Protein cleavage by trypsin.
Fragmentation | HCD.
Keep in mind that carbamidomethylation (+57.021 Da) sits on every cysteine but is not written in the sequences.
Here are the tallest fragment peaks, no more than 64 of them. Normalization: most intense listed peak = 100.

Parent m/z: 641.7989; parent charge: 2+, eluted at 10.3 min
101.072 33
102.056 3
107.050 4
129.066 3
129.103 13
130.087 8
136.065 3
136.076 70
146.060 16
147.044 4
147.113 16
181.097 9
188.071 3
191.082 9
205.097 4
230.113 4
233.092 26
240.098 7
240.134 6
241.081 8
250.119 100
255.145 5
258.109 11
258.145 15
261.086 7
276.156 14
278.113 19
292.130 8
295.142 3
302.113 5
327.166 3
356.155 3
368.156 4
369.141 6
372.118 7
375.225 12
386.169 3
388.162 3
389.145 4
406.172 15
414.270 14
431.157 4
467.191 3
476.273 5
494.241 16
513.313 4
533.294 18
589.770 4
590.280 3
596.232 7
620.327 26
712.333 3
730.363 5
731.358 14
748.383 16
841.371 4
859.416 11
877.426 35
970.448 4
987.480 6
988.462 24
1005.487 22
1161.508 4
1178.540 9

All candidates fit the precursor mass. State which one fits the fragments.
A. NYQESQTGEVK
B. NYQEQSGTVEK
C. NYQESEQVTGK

Best fit: B
b and y ions matched to peaks: 8 for A, 11 for B and 6 for C.

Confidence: confident
Peak identities:
101.072	imm. Q
102.056	imm. E
129.103	y1-H2O
130.087	y1-NH3
136.076	imm. Y
147.113	y1
230.113	QE-CO internal
240.098	QE-H2O internal
250.119	a2
258.109	QE internal
258.145	y2-H2O
261.086	b2-NH3
276.156	y2
278.113	b2
292.130	YQ internal
368.156	QEQ-H2O internal
375.225	y3
386.169	QEQ internal
388.162	b3-H2O
389.145	b3-NH3
406.172	b3
476.273	y4
494.241	y9-H2O(2+)
533.294	y5
620.327	y6
731.358	y7-NH3
748.383	y7
859.416	y8-H2O
877.426	y8
987.480	y9-H2O
988.462	y9-NH3
1005.487	y9